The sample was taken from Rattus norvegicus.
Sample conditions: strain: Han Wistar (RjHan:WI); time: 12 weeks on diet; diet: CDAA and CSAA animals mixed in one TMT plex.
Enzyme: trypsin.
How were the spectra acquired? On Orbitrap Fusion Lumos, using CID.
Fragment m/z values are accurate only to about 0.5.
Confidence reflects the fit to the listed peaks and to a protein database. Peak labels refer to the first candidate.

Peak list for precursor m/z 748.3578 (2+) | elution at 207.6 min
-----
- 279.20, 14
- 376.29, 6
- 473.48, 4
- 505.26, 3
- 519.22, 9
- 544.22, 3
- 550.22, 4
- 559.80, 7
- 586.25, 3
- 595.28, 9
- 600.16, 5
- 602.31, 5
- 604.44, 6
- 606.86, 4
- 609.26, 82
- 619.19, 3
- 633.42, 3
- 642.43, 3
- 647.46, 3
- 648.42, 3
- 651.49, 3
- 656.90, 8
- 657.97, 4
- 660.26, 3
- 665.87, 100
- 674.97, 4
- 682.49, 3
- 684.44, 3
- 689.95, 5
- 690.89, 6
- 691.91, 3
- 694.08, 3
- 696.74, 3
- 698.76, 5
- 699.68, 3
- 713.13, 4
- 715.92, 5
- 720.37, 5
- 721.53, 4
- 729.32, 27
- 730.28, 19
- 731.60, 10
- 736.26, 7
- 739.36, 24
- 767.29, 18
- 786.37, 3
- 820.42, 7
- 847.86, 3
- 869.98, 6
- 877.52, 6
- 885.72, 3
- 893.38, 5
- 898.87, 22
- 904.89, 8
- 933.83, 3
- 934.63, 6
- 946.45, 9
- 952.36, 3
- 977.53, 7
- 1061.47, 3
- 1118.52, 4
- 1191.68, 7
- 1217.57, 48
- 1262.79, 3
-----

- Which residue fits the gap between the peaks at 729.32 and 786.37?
  Gap 57.05: glycine (G), residue mass 57.02.

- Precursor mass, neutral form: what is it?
  Subtract 1.00728 from the m/z and multiply the result by 2: 1494.701 Da.

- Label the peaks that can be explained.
  279.20,y2 +LF
550.22,y5 +DGV
767.29,y7 +GC[Carbamidomethyl]
977.53,y9 +PI
519.22,b2 +[TMT6plex]-C[Carbamidomethyl]E
729.32,b4 +PI
786.37,b5 +G
946.45,b6 +C[Carbamidomethyl]
1061.47,b7 +D
1118.52,b8 +G
1217.57,b9 +V
739.36,prec-H2O^2

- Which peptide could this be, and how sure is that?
  [TMT6plex]-C[Carbamidomethyl]EPIGC[Carbamidomethyl]DGVLF [almost certain]

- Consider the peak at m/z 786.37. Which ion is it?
  Assignment for m/z 786.37: b5, i.e. the first 5 residues (CEPIG), charge 1+.

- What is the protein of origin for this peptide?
  ADAMTS-like protein 2 (Adamtsl2, A6JTK4), residues 185 to 195.

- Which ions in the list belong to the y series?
  y2, y5, y7 and y9.